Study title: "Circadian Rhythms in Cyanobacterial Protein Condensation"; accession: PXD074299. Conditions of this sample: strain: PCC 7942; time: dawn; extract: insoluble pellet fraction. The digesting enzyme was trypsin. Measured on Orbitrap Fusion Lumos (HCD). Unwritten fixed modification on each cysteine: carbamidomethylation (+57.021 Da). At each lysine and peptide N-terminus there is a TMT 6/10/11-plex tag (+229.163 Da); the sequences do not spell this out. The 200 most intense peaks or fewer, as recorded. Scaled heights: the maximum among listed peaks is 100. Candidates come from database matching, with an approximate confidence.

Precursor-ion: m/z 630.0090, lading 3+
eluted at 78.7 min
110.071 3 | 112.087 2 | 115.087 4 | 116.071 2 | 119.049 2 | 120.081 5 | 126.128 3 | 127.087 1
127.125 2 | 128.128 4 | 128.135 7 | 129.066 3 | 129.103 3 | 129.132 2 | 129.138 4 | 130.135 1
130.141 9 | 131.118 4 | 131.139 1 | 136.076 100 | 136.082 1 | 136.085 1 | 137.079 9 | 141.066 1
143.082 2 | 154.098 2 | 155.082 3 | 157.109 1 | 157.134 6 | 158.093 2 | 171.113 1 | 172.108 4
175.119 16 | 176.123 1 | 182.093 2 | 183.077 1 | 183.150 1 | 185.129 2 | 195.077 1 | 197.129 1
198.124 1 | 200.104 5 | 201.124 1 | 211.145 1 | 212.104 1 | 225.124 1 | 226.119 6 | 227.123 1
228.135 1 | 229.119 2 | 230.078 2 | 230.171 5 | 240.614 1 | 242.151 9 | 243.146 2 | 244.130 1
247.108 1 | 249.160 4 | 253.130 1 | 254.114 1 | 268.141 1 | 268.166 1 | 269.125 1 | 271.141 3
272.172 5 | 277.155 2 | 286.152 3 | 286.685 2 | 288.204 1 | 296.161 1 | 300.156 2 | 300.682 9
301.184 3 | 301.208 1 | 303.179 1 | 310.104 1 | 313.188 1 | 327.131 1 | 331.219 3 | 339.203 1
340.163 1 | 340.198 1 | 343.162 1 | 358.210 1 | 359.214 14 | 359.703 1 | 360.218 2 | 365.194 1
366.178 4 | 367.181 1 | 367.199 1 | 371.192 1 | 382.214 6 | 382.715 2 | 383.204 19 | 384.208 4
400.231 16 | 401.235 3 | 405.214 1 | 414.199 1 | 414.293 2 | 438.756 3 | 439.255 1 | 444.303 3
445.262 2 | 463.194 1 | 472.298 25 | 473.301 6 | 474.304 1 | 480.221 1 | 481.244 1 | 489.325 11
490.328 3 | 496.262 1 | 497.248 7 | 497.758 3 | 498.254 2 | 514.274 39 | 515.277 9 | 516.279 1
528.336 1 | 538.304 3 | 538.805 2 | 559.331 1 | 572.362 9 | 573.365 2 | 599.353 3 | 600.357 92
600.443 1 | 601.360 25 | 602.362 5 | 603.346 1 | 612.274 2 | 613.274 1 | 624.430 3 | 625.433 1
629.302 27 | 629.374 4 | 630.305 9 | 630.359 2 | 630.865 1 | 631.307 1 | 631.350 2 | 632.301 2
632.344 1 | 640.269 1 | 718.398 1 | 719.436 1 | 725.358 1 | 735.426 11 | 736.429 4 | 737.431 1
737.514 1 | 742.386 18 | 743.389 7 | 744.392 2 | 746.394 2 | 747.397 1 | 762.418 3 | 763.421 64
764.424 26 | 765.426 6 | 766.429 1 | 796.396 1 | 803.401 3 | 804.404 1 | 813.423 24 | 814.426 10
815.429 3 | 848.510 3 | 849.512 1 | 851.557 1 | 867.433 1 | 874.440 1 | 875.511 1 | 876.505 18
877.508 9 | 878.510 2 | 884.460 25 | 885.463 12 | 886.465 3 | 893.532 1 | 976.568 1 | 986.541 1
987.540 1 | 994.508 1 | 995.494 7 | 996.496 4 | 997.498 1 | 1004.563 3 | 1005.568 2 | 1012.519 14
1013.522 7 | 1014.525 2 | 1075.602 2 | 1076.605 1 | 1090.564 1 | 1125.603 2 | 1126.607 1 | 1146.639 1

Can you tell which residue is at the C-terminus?
It is arginine (R).

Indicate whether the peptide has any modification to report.
No, none.

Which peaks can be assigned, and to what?
y1 175.12 | y2 303.18 | y3 400.23 | y4 514.27 | y6 742.39 | y7 813.42 | y8 884.46 | y9 1012.52 | y10 1125.60 | b1 359.21 | b2 472.30 | b3 600.36 | b4 763.42 | b5 876.51 | b6 1004.56 | b7 1075.60 | b8 1146.64 | y1-H2O 157.11 | y1-NH3 158.09 | y2-NH3 286.15 | y3-NH3 383.20 | y4-H2O 496.26 | y4-NH3 497.25 | y5-NH3 612.27 | y6-NH3 725.36 | y7-NH3 796.40 | y8-NH3 867.43 | y9-H2O 994.51 | y9-NH3 995.49 | y9-H2O++ 497.76 | b4-NH3 746.39 | a1 331.22 | a2 444.30 | a3 572.36 | a4 735.43 | a5 848.51 | a6 976.57 | internal-AA-CO 115.09 | internal-AA 143.08 | internal-AI-CO 157.13 | internal-QA-CO 172.11 | internal-AI 185.13 | internal-PQ-CO 198.12 | internal-QA 200.10 | internal-ID-CO 201.12 | internal-NP 212.10 | internal-PQ 226.12 | internal-ID 229.12 | internal-DN 230.08 | internal-LQ 242.15 | internal-YL-CO 249.16 | internal-QAA 271.14 | internal-YL 277.16 | internal-AID 300.16 | internal-LQA 313.19 | internal-DNP 327.13 | internal-NPQ 340.16 | internal-IDN 343.16 | internal-AAID 371.19 | internal-LQY 405.21 | internal-AIDN 414.20 | immonium R-NH3 112.09 | immonium Y 136.08 | tag ion 230.17 | tag reporter 126.13 | tag reporter 127.13 | tag reporter 128.13 | tag reporter 128.14 | tag reporter 129.13 | tag reporter 129.14 | tag reporter 130.14 | tag reporter 130.14 | tag reporter 131.14 | immonium Y isotope 137.08 | y1 isotope 176.12 | internal-PQ isotope 227.12 | b1 isotope 360.22 | y3-NH3 isotope 384.21 | y3 isotope 401.24 | b2 isotope 473.30 | b2 2nd isotope 474.30 | y9-H2O++ isotope 498.25 | y4 isotope 515.28 | y4 2nd isotope 516.28 | a3 isotope 573.37 | b3 isotope 601.36 | b3 2nd isotope 602.36 | y5-NH3 isotope 613.27 | a4 isotope 736.43 | a4 2nd isotope 737.43 | y6 isotope 743.39 | y6 2nd isotope 744.39 | b4-NH3 isotope 747.40 | b4 isotope 764.42 | b4 2nd isotope 765.43 | b4 3rd isotope 766.43 | y7 isotope 814.43 | y7 2nd isotope 815.43 | a5 isotope 849.51 | b5 isotope 877.51 | b5 2nd isotope 878.51 | y8 isotope 885.46 | y8 2nd isotope 886.47 | y9-NH3 isotope 996.50 | y9-NH3 2nd isotope 997.50 | b6 isotope 1005.57 | y9 isotope 1013.52 | y9 2nd isotope 1014.53 | b7 isotope 1076.61 | y10 isotope 1126.61

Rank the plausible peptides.
ELQYLQAAIDNPQR
Conf.: 0.99
Alternative assignments: none found

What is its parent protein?
Phosphoglycerate kinase (pgk, Q31P73), residues 179 to 192; it is shared, with other genes numbering 1.